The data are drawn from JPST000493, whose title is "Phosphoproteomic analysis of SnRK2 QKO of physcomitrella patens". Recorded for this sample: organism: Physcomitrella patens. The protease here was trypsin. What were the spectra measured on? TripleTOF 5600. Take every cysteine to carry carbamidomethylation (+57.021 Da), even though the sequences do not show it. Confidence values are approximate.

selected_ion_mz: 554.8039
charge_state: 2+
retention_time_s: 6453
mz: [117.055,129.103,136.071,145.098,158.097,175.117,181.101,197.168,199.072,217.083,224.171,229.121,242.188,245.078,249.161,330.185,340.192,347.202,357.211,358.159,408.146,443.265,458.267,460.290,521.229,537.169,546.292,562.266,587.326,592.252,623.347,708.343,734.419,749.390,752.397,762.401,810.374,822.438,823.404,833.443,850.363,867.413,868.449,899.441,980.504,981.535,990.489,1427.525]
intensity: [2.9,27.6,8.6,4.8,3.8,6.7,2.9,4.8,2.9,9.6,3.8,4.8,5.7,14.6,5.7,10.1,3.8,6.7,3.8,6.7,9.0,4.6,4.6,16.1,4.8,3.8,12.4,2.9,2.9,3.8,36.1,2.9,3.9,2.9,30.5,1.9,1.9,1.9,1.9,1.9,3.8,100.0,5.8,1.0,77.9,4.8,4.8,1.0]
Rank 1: KLDEYLATR (prob. 0.99)
Modifications: none; Molecular formula: C49H81N13O16; Error: +0.7 ppm; Cleavages seen: 8 of 8; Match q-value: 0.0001
What each peak is: 175.117 -> y1 | 217.083 -> internal DE-28 | 242.188 -> b2 | 245.078 -> internal DE | 340.192 -> b3-17 | 347.202 -> y3 | 357.211 -> b3 | 358.159 -> internal LDE | 443.265 -> y4-17 | 460.290 -> y4 | 546.292 -> p-17^2 | 623.347 -> y5 | 752.397 -> y6 | 762.401 -> b6 | 833.443 -> b7 | 867.413 -> y7 | 980.504 -> y8